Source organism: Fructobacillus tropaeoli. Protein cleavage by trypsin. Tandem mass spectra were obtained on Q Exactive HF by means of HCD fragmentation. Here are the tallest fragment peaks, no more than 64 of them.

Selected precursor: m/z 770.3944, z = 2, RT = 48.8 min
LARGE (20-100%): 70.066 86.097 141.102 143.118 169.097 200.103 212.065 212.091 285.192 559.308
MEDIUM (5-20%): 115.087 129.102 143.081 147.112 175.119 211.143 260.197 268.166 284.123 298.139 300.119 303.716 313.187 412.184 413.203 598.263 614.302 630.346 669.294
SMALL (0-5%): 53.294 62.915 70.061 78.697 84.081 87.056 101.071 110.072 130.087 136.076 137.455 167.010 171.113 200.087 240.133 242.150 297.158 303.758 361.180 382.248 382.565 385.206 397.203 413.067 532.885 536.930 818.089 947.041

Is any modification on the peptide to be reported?
No modification to report.

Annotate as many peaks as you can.
ion	m/z
imm P	70.066
imm K-NH3	84.081
imm L/I	86.097
imm Q	101.071
a2	115.087
y1-H2O	129.102
y1-NH3	130.087
int. PA-CO	141.102
b2	143.081
int. GL-CO	143.118
y1	147.112
int. PA	169.097
int. GL	171.113
b3	200.103
int. LP	211.143
int. AGL	242.150
y2	260.197
int. GLP	268.166
int. PAD	284.123
a4	285.192
int. PSD	300.119
b4	313.187
int. PADQ	412.184
int. PSDI	413.203
y5	559.308
int. PADQW	598.263
y11^2	614.302
y6	630.346
int. PADQWA	669.294

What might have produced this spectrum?
AAGLPADQWAPSDIK
Probability correct: 99%
Other contenders: n/a